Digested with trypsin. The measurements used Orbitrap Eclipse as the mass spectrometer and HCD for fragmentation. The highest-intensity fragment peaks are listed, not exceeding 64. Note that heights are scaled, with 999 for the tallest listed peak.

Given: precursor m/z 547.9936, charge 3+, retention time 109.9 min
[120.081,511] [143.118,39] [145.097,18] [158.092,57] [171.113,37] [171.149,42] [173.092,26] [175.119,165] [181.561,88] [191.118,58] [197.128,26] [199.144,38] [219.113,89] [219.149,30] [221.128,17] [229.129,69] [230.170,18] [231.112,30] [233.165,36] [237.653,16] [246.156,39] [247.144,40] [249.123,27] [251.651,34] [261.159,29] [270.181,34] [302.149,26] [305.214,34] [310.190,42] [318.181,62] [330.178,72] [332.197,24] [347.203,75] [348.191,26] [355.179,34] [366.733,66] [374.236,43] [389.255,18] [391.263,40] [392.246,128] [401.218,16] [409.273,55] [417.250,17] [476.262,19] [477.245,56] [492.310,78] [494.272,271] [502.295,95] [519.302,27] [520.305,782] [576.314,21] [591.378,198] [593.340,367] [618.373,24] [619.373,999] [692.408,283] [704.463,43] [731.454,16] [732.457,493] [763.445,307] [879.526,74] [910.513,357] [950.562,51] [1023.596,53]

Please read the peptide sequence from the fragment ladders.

Converting the precursor at m/z 547.9936 (3+) to neutral mass gives 1640.959 Da.

y series, C-terminal residue first, counted from water plus a proton (19.018):
y1 175.119: +156.101 = R
y2 246.156: +71.037 = A
y3 347.203: +101.047 = T
y4 494.272: +147.069 = F
y5 593.340: +99.068 = V
y6 692.408: +99.068 = V
y7 763.445: +71.037 = A
y8 910.513: +147.068 = F
y9 1023.596: +113.083 = L/I
Gap between the last y ion and the whole peptide (MH+): 618.37 = a stretch that the mass alone does not identify

The b series goes from the N-terminus, and its starting value is a proton (1.007):
b1 392.246: +391.239 = S with the terminal +304.21
b2 520.305: +128.059 = Q
b3 619.373: +99.068 = V
b4 732.457: +113.084 = L/I
b5 879.526: +147.069 = F
b6 950.562: +71.036 = A

(tmtpro)-SQVLFAVVFTAR is the matched peptide, and its calculated mass is 1640.957 Da. These steps cannot tell L from I.

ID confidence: 0.99
Interpreted peaks: b3 619.373; b2 520.305; imm. F 120.081; b4 732.457; y5 593.340; y8 910.513; y7 763.445; y6 692.408; y4 494.272; a3 591.378; y1 175.119; b1 392.246; b2-H2O 502.295; internal-FA 219.113; a2 492.310; y3 347.203; b5 879.526; y3-NH3 330.178; y2-NH3 229.129; internal-FAV 318.181; internal-FA-CO 191.118; y1-NH3 158.092; y4-NH3 477.245; y9 1023.596; b6 950.562; a4 704.463; internal-VV-CO 171.149; internal-VF 247.144; y2 246.156; internal-AV-CO 143.118; internal-VV 199.144; internal-AV 171.113; internal-LF-CO 233.165; whole tag 305.214; internal-AVV 270.181; internal-VF-CO 219.149; internal-FT-H2O 231.112; internal-LF 261.159; internal-FT 249.123; internal-VFT 348.191; internal-TA 173.092; internal-LFA 332.197; y5-NH3 576.314; y4-H2O 476.262; internal-TA-CO 145.097; internal-FT-CO 221.128; internal-FAVV 417.250